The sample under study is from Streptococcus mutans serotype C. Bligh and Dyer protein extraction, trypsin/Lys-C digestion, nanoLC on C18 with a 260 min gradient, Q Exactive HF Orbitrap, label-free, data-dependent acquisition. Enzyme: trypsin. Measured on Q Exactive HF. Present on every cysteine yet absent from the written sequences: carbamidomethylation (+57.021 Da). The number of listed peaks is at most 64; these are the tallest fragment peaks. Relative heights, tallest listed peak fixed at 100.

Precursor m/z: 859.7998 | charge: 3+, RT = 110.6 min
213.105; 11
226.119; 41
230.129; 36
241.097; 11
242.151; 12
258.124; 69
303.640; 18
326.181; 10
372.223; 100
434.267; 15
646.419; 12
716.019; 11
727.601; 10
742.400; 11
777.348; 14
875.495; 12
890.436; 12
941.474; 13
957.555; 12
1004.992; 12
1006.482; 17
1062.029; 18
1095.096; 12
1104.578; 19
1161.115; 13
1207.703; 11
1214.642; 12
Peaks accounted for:
ion	m/z
y4	434.267
y6	646.419
y9	957.555
y11	1207.703
y16 2+	875.495
b2	258.124
y7-H2O 2+	372.223
y20-H2O 2+	1095.096
a2	230.129
Best candidate: WAIETNILEDGKHIVPDIVSSIK (prob. 90%)
Molecular formula: C117H189N29O36
Monoisotopic mass: 2576.3850 Da
Error: -2.9 ppm
Bonds covered: 6 of 22
Order not fixed by the main ion series: W1-A2, I3-I7, L8-K12, H13-I14, V15-D17, I18-V19, S20-K23